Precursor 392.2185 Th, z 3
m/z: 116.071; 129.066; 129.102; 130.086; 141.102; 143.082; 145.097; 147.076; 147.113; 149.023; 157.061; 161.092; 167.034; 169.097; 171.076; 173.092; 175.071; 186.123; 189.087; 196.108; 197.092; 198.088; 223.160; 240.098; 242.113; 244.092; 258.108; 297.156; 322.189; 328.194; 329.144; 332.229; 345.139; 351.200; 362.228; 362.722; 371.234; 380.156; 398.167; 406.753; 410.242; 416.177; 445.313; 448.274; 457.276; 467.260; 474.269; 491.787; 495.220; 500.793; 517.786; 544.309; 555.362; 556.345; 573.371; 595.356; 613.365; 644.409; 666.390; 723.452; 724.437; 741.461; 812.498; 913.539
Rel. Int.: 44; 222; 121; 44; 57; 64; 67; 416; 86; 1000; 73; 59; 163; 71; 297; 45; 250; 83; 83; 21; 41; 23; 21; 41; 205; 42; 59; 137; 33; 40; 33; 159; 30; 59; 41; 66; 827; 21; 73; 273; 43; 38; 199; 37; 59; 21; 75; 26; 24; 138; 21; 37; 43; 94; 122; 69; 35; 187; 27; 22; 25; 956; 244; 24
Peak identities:
129.102	y1-H2O
130.086	y1-NH3
141.102	int(AP-CO)
145.097	int(TA-CO)
147.076	a2
147.113	y1
157.061	b2-H2O
161.092	int(ST-CO)
169.097	int(AP)
171.076	int(ST-H2O)
173.092	int(TA)
175.071	b2
186.123	int(GK)
189.087	int(ST)
223.160	y4^2
244.092	b3-H2O
297.156	int(PAQ)
332.229	y3
345.139	b4-H2O
362.722	y7-NH3^2
371.234	y7^2
406.753	y8^2
410.242	int(PAQL)
416.177	b5-H2O
445.313	y4
448.274	y9-H2O^2
457.276	y9^2
467.260	int(PAQLG)
491.787	y10-H2O^2
500.793	y10^2
544.309	y11^2
556.345	y5-NH3
573.371	y5
595.356	int(PAQLGK)
644.409	y6
724.437	y7-NH3
741.461	y7
812.498	y8
913.539	y9
Best hit: SSSTAPAQLGKK
ID confidence: near certain
Formula: C49H87N15O18; Monoisotopic mass: 1173.6354 Da; Precursor mass error: -1.4 ppm; Backbone bonds with an ion: 10 of 11; Source protein: Signal recognition particle receptor subunit beta (SRPRB, Q9Y5M8); Location: 217-228; Residues whose order the peaks leave open: G10-K11

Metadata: Organism: Homo sapiens. Fragmented using HCD.